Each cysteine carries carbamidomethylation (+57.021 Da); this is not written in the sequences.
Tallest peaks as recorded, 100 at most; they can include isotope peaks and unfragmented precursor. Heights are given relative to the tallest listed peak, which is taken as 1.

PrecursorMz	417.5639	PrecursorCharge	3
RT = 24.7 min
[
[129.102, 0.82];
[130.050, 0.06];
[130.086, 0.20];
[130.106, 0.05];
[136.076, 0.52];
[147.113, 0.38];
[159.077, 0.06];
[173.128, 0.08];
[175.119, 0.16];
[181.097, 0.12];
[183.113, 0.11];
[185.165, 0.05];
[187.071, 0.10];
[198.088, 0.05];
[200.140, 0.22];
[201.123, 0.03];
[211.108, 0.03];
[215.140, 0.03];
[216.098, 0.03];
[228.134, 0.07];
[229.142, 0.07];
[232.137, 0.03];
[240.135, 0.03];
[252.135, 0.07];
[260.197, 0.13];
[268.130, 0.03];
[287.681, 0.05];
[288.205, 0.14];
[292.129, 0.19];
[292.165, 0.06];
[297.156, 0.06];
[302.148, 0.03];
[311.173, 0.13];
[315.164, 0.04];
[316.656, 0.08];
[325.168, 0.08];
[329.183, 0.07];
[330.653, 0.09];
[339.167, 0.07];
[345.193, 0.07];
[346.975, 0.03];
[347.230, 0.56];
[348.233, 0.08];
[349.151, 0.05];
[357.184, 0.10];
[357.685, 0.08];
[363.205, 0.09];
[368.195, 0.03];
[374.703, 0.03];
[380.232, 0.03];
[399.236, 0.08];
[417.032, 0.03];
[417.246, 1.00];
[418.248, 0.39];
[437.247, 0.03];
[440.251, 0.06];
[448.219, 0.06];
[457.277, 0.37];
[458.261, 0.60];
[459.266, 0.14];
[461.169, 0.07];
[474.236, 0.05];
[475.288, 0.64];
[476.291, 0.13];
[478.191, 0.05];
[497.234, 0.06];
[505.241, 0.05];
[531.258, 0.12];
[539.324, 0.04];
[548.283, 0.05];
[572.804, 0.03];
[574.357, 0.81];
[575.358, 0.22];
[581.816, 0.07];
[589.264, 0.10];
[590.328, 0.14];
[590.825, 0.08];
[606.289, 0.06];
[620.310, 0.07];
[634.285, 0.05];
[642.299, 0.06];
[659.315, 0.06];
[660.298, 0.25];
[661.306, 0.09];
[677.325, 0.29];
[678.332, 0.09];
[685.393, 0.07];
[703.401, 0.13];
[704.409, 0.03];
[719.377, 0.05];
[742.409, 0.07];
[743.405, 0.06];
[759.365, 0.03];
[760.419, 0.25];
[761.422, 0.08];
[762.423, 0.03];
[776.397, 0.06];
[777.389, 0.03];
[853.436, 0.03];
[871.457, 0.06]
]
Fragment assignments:
ion	m/z
y1 +K	147.113
y2 +L	260.197
y3 +S	347.230
y4 +Q	475.288
y5 +V	574.357
y5^2	287.681
y6 +E	703.401
y7 +G	760.419
y10^2 +KYQ	590.328
b2 +AK	200.140
b3 +Y	363.205
b5 +QG	548.283
b6 +E	677.325
b6^2	339.167
b7 +V	776.397
y1-18	129.102
y1-17	130.086
y4-18	457.277
y4-17	458.261
y4-18^2	229.142
y6-18	685.393
y7-18	742.409
y8-17	871.457
y10-17^2	581.816
b2-17	183.113
b3-18	345.193
b4-17	474.236
b5-17	531.258
b6-18	659.315
b6-17	660.298
b6-17^2	330.653
b7-17	759.365
internal GE-28	159.077
internal SL-28	173.128
internal GE	187.071
internal QS-18	198.088
internal SL	201.123
internal QS	216.098
internal VQ	228.134
internal YQ	292.129
internal KY	292.165
internal QSL-18	311.173
internal QSL	329.183
internal YQG	349.151
internal YQGE	478.191
immonium Y	136.076
y1-18 M+1	130.106
y3 M+1	348.233
y4-17 M+1	459.266
y4 M+1	476.291
y5 M+1	575.358
y10^2 M+1	590.825
b6-17 M+1	661.306
b6 M+1	678.332
y6 M+1	704.409
y7 M+1	761.422
y7 M+2	762.423
Best candidate: AKYQGEVQSLK - 0.99
Chemical formula: C55H91N15O18 | Precursor mass error: +2.6 ppm | Explained intensity: 72% | Bonds covered: 10 of 10 | Measured neutral mass: 1249.670 Da | Order not fixed by the main ion series: none

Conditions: Sample source (organism): Homo sapiens. The enzyme used for digestion was trypsin. Peptide fragmentation: HCD.